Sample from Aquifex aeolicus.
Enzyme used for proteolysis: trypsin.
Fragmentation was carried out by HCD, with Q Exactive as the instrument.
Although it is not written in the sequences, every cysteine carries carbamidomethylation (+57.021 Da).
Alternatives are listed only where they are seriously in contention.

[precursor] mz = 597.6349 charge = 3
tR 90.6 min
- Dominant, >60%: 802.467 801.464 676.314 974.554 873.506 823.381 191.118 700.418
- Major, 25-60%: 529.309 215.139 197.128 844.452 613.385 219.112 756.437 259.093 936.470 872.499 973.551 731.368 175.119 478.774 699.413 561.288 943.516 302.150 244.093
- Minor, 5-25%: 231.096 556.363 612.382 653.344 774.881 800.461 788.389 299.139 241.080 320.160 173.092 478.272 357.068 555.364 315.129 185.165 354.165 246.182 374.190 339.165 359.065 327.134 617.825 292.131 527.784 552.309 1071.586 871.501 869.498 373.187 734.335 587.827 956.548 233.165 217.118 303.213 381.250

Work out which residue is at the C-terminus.
Arginine (R).

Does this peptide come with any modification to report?
Nope.

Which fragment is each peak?
y1 +R at 175.12, y2 +K at 303.21, y4 +PE at 529.31, y6 +SD at 731.37, y7 +L at 844.45, y8 +V at 943.52, y9 +Q at 1071.59, y10^2+ +Y at 617.83, y11^2+ +A at 653.34, y13^2+ +NE at 774.88, y9-17^2+ at 527.78, b3-18 at 339.17, a2 at 215.14

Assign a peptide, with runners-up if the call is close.
EINEAYQVLSDPEKR [secure]

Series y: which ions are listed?
y1, y2, y4, y6, y7, y8, y9, y10, y11 and y13.